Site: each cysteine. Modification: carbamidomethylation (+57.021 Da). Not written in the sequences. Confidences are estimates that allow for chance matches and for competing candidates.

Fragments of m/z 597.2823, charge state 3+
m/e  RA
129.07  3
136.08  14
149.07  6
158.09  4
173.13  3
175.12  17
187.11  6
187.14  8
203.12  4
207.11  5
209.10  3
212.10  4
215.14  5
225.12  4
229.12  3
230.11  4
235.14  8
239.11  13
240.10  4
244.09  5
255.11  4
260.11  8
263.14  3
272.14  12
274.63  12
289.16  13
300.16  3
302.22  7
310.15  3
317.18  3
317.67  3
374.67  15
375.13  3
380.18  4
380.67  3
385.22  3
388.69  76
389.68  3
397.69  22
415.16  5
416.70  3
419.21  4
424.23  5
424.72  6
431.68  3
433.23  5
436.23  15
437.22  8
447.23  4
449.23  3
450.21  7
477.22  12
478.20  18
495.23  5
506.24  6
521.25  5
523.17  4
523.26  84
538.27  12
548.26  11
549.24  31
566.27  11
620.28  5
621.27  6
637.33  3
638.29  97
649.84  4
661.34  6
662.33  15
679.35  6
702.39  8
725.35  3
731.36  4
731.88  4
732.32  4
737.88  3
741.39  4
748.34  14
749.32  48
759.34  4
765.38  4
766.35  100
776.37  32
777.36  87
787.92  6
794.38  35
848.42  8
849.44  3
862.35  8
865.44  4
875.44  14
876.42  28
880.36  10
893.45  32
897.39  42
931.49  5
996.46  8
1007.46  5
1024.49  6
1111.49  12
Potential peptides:
#1 QQTHALDVMQDSFNR	0.99
Modified residues: none; Calculated mass: 1788.8213 Da; Matched intensity: 82%; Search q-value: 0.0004
Marked peaks: y1-NH3 at 158.09; y1 at 175.12; HA internal at 209.10; QT-H2O internal at 212.10; LD internal at 229.12; QT internal at 230.11; b2-H2O at 239.11; b2-NH3 at 240.10; QD internal at 244.09; MQ internal at 260.11; y2-NH3 at 272.14; b5-H2O^2 at 274.63; y2 at 289.16; ALD internal at 300.16; THA internal at 310.15; y6-H2O^2 at 374.67; b7-H2O^2 at 388.69; b7^2 at 397.69; y3-NH3 at 419.21; y3 at 436.23; HALD internal at 437.22; b8^2 at 447.23; b4-H2O at 477.22; b4-NH3 at 478.20; b4 at 495.23; y4-NH3 at 506.24; y4 at 523.26; b5-H2O at 548.26; b5-NH3 at 549.24; b5 at 566.27; y5-H2O at 620.28; y5-NH3 at 621.27; y5 at 638.29; b6-H2O at 661.34; b6-NH3 at 662.33; b6 at 679.35; y6-H2O at 748.34; y6-NH3 at 749.32; y6 at 766.35; b7-H2O at 776.37; b7-NH3 at 777.36; b7 at 794.38; b8-H2O at 875.44; b8-NH3 at 876.42; y7-NH3 at 880.36; b8 at 893.45; y7 at 897.39; y8 at 996.46; b9-NH3 at 1007.46; b9 at 1024.49; y9 at 1111.49

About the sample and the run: The sample under study is from Ursus arctos arctos. Plasma proteomics of wild subadult Scandinavian brown bears sampled during hibernation (winter) and in the active state (summer). Paired winter and summer samples from the same bears allow identification of proteins linked to hibernation physiology. Proteins were digested with trypsin. MS instrument: Q Exactive HF | fragmentation: HCD.